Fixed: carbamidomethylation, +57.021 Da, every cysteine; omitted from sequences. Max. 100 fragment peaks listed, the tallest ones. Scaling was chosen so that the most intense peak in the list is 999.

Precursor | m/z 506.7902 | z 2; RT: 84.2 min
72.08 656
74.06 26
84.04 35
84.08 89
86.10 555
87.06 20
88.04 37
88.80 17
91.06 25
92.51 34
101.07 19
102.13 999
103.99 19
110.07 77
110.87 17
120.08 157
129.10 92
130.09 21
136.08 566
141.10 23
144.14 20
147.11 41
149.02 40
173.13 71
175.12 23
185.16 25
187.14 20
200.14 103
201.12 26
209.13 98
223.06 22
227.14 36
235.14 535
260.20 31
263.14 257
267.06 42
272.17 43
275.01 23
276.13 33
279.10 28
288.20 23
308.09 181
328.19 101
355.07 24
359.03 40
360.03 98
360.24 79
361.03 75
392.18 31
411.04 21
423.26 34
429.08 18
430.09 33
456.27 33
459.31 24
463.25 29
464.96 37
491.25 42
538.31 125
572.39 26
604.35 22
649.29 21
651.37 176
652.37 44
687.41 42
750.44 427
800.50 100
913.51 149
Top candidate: VYVLDYLK 99%
Intensity explained: 55%
Bonds covered: 6 of 7
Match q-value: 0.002
Cleavage: one end was not made by the enzyme
Stretches of unproven order: L4-D5
Fragment ions: 72.08 [V immonium], 136.08 [Y immonium], 86.10 [L/I immonium], 235.14 [a2+], 750.44 [y6+], 263.14 [b2+], 651.37 [y5+], 913.51 [y7+], 328.19 [int(VLD)], 129.10 [y1-H2O+], 84.08 [K-NH3 immonium], 491.25 [int(YVLD)], 147.11 [y1+], 88.04 [D immonium], 423.26 [y3+], 392.18 [int(LDY)], 260.20 [y2+], 279.10 [int(DY)], 130.09 [y1-NH3+]

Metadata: Saliva collected into 2% pilocarpine-PBS; about 2 µg protein digested in-solution with trypsin in 2 M urea, reduced with TCEP, alkylated with iodoacetamide; nanoflow LC-MS/MS on a Q Exactive; spectral counting (NSAF). Conditions of this sample: organism: Ixodes scapularis; material: saliva. Protease: trypsin. Run on Q Exactive.